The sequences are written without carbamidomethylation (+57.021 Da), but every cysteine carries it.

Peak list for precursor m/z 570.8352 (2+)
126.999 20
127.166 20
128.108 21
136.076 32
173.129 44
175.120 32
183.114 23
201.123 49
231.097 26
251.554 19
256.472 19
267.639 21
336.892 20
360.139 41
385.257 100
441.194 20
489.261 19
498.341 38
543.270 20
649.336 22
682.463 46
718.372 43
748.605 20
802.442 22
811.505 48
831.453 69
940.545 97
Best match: VTEEIAIPLR - confident
Modified residues: none
Elemental formula: C51H89N13O16
Protein match: ATPase family AAA domain-containing protein 5 (ATAD5, Q96QE3)
Species: Homo sapiens
Stretches of unproven order: V1-T2, I5-A6, P8-L9
Marked peaks: 173.129 [a2] | 175.120 [y1] | 183.114 [b2-H2O] | 201.123 [b2] | 231.097 [internal TE] | 360.139 [internal TEE] | 385.257 [y3] | 441.194 [b4-H2O] | 498.341 [y4] | 682.463 [y6] | 811.505 [y7] | 940.545 [y8]

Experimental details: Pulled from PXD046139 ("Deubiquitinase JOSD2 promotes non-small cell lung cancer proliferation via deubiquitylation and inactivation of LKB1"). The material is from Homo sapiens. The sample: material: cell lysate affinity pull-down. The digestion used trypsin. Run on Q Exactive Plus, fragmented with HCD.